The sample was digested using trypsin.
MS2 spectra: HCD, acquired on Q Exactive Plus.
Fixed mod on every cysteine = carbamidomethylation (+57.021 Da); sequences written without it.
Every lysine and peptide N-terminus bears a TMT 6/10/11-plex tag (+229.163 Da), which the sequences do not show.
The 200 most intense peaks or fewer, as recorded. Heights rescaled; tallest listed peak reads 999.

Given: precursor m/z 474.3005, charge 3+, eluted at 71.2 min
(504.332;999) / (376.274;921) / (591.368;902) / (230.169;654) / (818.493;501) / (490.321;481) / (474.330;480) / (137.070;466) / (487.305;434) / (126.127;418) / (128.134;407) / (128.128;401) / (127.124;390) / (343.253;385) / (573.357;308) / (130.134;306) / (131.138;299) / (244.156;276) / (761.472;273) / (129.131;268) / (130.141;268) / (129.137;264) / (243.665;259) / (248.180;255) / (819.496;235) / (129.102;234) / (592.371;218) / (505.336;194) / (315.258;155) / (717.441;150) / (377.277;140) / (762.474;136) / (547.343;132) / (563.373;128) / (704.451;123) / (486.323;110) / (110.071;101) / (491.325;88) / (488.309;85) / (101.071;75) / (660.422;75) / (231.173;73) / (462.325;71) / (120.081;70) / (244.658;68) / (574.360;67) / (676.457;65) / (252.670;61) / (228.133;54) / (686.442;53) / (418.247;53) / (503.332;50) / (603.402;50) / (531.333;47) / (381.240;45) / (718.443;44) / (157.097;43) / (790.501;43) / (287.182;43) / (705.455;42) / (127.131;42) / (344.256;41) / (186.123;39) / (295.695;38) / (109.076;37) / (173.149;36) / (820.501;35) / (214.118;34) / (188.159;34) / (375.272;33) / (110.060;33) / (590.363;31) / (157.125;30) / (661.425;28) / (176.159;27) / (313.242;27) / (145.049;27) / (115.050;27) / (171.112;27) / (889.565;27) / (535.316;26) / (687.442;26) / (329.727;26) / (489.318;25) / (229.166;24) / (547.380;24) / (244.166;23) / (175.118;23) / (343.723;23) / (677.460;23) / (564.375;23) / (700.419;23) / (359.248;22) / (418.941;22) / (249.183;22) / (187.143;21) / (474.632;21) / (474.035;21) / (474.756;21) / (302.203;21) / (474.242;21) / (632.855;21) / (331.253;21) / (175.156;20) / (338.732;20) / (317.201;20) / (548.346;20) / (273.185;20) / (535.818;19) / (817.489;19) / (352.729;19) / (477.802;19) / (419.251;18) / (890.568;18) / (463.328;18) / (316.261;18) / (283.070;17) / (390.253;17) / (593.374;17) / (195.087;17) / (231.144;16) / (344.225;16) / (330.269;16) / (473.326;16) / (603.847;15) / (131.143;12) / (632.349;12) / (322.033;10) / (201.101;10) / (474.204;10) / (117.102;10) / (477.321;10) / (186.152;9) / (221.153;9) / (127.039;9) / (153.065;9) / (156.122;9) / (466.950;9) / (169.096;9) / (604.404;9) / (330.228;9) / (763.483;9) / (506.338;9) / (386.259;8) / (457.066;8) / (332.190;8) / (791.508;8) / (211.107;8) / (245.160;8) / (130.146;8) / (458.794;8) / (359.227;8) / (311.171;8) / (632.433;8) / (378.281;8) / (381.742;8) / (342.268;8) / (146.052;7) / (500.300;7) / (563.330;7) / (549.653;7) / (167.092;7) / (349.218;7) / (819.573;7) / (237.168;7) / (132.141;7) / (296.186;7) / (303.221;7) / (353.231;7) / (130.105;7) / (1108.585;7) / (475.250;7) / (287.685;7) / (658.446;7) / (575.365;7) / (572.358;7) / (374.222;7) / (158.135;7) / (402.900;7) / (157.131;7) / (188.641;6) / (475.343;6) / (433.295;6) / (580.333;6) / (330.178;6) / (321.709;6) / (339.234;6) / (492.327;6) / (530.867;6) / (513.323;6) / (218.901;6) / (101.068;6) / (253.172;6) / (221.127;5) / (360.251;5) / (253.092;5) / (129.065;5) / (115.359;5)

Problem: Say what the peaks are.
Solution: y1 +K (376.274), y1^2 (188.641), y2 +Q (504.332), y2^2 (252.670), y3 +V (603.402), y3^2 (302.203), y4 +G (660.422), y5 +G (717.441), y5^2 (359.227), b1 +L (343.253), b2 +F (490.321), b3 +T (591.368), b4 +I (704.451), b5 +G (761.472), b6 +G (818.493), y1-17 (359.248), y2-18 (486.323), y2-17 (487.305), y2-17^2 (244.156), y5-17 (700.419), b3-18 (573.357), b4-18 (686.442), a1 (315.258), a2 (462.325), a3 (563.373), a4 (676.457), a6 (790.501), GG internal (115.050), GV-28 internal (129.102), GV internal (157.097), IG internal (171.112), GGV internal (214.118), VQ internal (228.133), imm(Q) (101.071), imm(F) (120.081), intact tag (230.169), tag reporter (126.127), tag reporter (127.124), tag reporter (127.131), tag reporter (128.128), tag reporter (128.134), tag reporter (129.131), tag reporter (129.137), tag reporter (130.134), tag reporter (130.141), tag reporter (130.146), tag reporter (131.138), tag reporter (131.143), GV-28 internal 13C (130.105), tag reporter 13C (132.141), intact tag 13C (231.173), y2-17^2 13C (244.658), y2-17^2 13C2 (245.160), y2^2 13C (253.172), a1 13C (316.261), b1 13C (344.256), y1-17 13C (360.251), y1 13C (377.277), y1 13C2 (378.281), a2 13C (463.328), y2-17 13C (488.309), b2 13C (491.325), b2 13C2 (492.327), y2 13C (505.336), y2 13C2 (506.338), a3 13C (564.375), b3-18 13C (574.360), b3-18 13C2 (575.365), b3 13C (592.371), b3 13C2 (593.374), y3 13C (604.404), y4 13C (661.425), a4 13C (677.460), b4-18 13C (687.442), b4 13C (705.455), y5 13C (718.443), b5 13C (762.474), b5 13C2 (763.483), a6 13C (791.508), b6 13C (819.496), b6 13C2 (820.501)

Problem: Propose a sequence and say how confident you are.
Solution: LFTIGGVQK (secure)

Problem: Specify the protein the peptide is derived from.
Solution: WD repeat and HMG-box DNA-binding protein 1 (Wdhd1, P59328), residues 549 to 557.

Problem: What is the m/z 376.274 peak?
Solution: m/z 376.274: y1, the last residue (K), charge 1+.

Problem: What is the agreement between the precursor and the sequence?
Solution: The computed m/z is 474.3025; the error is therefore -4.1 ppm.

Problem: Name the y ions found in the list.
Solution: y1, y2, y3, y4 and y5.